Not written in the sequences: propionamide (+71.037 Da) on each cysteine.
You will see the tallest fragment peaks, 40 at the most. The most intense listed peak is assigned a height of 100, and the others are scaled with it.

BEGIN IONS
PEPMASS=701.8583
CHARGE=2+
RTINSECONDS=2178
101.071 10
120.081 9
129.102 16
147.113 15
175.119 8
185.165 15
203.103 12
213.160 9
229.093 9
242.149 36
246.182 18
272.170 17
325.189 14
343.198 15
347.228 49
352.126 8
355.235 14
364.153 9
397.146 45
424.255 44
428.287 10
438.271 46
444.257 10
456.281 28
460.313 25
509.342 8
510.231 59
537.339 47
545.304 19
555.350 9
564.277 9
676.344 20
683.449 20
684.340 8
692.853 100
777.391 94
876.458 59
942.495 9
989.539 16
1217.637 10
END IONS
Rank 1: QGGGNLVTMTTAPR
Est. probability: 99%
Lower-ranked matches: nothing close
Modified residues: none
Molecular formula: C57H99N19O20S
Theoretical neutral mass: 1401.7034 Da
Error: -1.0 ppm
Cleavages seen: 9 of 13
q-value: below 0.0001
Protein: Amine oxidase [copper-containing] 3 (AOC3, Q9TTK6)
Protein positions: 203-216
Organism: Bos taurus
Observed mass: 1401.702 Da
Peak identities:
  175.12 y1
  272.17 y2
  444.26 y4
  545.30 y5
  676.34 y6
  777.39 y7
  876.46 y8
  989.54 y9
  1217.64 y12
  397.15 b5-NH3
  510.23 b6-NH3
  101.07 a1
  692.85 precursor-H2O^2
  185.17 internal-LV-CO
  203.10 internal-TT
  213.16 internal-LV
  229.09 internal-GGN

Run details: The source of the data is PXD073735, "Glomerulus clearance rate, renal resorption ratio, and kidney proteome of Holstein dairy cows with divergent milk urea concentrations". In terms of species, the sample is from Bos taurus. Sample conditions: strain: German Holstein; material: kidney cortex and medulla; medium: total mixed ration, 15% crude protein. Cleavage enzyme: trypsin. Spectra from Q Exactive HF.